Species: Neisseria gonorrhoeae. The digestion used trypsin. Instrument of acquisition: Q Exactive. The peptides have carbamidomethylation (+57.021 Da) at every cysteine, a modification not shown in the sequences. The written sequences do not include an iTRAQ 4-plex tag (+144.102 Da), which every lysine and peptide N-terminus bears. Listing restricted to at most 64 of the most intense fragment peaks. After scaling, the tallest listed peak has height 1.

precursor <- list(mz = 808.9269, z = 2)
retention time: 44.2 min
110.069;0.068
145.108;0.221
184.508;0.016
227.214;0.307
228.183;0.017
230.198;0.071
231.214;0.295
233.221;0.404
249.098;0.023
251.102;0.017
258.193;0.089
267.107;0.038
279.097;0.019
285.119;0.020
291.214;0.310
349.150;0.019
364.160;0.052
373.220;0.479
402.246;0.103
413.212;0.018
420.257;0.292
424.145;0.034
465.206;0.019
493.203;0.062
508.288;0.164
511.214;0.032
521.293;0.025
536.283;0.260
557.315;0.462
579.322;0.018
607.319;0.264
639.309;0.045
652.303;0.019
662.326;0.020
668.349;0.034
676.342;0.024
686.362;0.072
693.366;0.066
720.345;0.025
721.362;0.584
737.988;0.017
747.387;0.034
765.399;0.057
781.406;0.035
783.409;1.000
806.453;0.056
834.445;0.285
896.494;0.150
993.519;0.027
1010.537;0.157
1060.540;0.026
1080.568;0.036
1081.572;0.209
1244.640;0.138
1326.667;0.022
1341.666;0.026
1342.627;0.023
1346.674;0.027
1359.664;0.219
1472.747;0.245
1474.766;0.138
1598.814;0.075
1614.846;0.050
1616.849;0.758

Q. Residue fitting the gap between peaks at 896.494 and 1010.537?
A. The separation is 114.043, consistent with asparagine (N) at residue mass 114.043.

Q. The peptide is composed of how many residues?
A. It has 11 residues.

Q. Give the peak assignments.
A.
y1 +K: 291.214
y2 +E: 420.257
y3 +H: 557.315
y4 +E: 686.362
y5 +P: 783.409
y6 +L: 896.494
y7 +N: 1010.537
y8 +A: 1081.572
y9 +Y: 1244.640
y10 +D: 1359.664
b1 +I: 258.193
b2 +D: 373.220
b3 +Y: 536.283
b4 +A: 607.319
b5 +N: 721.362
b6 +L: 834.445
b8 +PE: 1060.540
y2-H2O: 402.246
y4-H2O: 668.349
y5-H2O: 765.399
y7-NH3: 993.519
y10-NH3: 1342.627
a1: 230.198
a3: 508.288
a4: 579.322
a5: 693.366
a6: 806.453
prec: 1616.849
int. EH-H2O: 249.098
int. DY-CO: 251.102
int. EH: 267.107
int. DY: 279.097
int. YAN: 349.150
int. PEH: 364.160
int. PEHE: 493.203
immonium H: 110.069
cleaved tag: 145.108

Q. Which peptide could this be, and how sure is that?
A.
- IDYANLPEHEK, probability 0.99

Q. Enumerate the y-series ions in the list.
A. y1, y2, y3, y4, y5, y6, y7, y8, y9 and y10.

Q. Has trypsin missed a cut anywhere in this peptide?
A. Zero.